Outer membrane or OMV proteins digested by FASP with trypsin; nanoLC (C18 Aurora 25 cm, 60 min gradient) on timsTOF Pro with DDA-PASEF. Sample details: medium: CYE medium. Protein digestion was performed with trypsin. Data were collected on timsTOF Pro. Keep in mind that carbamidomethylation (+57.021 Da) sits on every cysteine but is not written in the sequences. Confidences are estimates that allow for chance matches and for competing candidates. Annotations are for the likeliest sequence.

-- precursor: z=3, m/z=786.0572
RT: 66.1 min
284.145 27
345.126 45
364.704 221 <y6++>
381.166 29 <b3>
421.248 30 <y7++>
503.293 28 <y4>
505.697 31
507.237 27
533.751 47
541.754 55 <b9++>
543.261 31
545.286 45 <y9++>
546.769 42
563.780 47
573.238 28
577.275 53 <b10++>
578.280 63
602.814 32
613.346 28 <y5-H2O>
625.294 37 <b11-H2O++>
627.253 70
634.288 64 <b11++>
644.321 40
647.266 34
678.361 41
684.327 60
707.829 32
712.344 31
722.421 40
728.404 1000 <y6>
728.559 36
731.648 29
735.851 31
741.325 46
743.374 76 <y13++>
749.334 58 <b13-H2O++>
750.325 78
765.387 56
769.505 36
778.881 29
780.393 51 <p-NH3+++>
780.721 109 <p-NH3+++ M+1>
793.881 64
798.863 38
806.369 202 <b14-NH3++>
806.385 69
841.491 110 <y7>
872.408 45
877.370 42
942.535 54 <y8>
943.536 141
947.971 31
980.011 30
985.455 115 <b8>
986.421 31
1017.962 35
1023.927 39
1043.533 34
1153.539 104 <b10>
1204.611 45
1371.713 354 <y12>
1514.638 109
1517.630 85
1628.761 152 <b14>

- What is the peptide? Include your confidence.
  - GWHVDYINPANM(+15.99)TIPQTNLR	99%

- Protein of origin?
  Outermembrane protein (SAMN05444388_10461, A0A1M5M656), residues 74 to 93 (shared; other genes: 1).

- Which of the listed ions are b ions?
  b3, b8, b9, b10, b11 and b14.

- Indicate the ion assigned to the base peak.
  m/z 728.404 is y6: the last 6 residues (PQTNLR), charge 1+.